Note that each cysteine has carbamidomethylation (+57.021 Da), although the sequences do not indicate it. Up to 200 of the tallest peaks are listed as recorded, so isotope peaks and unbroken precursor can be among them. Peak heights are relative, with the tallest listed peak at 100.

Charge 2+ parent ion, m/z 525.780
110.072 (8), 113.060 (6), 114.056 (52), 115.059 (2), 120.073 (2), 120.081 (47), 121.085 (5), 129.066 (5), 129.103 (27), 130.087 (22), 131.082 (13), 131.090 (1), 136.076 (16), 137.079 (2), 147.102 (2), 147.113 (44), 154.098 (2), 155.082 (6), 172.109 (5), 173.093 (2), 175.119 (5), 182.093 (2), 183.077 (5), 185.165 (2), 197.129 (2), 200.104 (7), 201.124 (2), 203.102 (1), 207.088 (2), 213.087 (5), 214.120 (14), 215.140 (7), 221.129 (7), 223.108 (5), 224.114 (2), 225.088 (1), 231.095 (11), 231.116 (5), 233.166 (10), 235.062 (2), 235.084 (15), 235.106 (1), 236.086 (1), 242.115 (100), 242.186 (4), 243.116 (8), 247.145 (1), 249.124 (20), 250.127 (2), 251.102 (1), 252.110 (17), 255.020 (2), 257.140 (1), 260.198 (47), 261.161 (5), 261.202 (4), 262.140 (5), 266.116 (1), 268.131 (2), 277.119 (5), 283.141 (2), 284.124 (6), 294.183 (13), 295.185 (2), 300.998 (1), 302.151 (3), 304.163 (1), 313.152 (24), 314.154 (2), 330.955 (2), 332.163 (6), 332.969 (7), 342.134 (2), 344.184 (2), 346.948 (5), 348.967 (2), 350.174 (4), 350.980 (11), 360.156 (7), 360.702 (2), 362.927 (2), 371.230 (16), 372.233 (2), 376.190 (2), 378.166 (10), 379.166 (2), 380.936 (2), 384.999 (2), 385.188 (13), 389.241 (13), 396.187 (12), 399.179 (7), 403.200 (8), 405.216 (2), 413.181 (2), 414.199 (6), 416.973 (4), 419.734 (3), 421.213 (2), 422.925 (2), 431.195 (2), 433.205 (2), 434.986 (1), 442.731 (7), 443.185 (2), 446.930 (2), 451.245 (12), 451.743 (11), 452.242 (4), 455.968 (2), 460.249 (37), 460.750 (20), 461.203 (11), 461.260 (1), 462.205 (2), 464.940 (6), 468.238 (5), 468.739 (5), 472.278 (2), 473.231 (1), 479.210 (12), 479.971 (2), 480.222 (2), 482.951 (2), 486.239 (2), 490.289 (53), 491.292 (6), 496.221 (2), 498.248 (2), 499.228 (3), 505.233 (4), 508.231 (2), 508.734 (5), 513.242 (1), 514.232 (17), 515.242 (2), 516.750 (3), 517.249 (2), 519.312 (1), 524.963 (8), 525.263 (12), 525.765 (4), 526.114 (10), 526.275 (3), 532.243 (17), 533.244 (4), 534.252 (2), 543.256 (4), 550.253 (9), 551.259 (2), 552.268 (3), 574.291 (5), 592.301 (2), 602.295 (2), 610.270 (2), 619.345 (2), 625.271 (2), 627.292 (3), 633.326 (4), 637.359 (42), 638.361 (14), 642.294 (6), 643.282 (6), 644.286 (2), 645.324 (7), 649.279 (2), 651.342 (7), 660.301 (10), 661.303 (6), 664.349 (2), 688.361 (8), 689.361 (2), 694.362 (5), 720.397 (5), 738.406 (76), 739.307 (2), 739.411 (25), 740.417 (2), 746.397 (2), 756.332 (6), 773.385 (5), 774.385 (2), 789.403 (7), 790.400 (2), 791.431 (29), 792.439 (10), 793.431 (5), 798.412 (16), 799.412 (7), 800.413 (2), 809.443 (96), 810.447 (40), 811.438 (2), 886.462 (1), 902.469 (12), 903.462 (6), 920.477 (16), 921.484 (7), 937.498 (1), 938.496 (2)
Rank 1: (+42.01)-AQATFTEIK [99%]
PTMs: acetylation on the N-terminus
Calculated monoisotopic mass: 1049.5393 Da
Share of listed intensity explained: 61%
Source protein: Complexin-4 (CPLX4, Q7Z7G2)
Organism: Homo sapiens
Order not fixed by the main ion series: none
Peak annotations:
- b2, 242.115
- y7, 809.443
- y6, 738.406
- y4, 490.289
- b1, 114.056
- y2, 260.198
- Imm-F, 120.081
- y1, 147.113
- y5, 637.359
- y7 isotope, 810.447
- y8-H2O++, 460.249
- y7-H2O, 791.431
- y1-H2O, 129.103
- y6 isotope, 739.411
- b3, 313.152
- y1-NH3, 130.087
- int(TF), 249.124
- y8-H2O++ isotope, 460.750
- y8-NH3, 920.477
- y3-H2O, 371.230
- y5 isotope, 638.361
- a2, 214.120
- y3, 389.241
- b4-H2O, 396.187
- y7-H2O isotope, 792.439
- int(FTE), 378.166
- b2 isotope, 243.116
- int(QA), 200.104
- int(TF-CO), 221.129
- int(FTE-H2O), 360.156
- y8-NH3 isotope, 921.484
- y4 isotope, 491.292
- int(AT-H2O), 155.082
- b4, 414.199
- int(TFT-H2O), 332.163
- y6-H2O, 720.397
- int(TF-H2O), 231.116
- Imm-F isotope, 121.085
- int(QA-CO), 172.109
- b5-H2O, 543.256
- int(TFT), 350.174
- y2 isotope, 261.202
- y2-H2O, 242.186
- y5-H2O, 619.345
- b3 isotope, 314.154
- int(AT), 173.093
- int(FTE) isotope, 379.166
- y6-H2O++, 360.702
- int(TEI), 344.184
- y6 2nd isotope, 740.417
- y3-H2O isotope, 372.233
- y4-H2O, 472.278
- b1 isotope, 115.059
- int(ATFT), 421.213
- y8 isotope, 938.496
- int(TF) isotope, 250.127
- y8, 937.498
- b2-NH3, 225.088
- y1-NH3 isotope, 131.090

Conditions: Organism(s): Homo sapiens. For digestion, trypsin was used. Acquired with HCD fragmentation.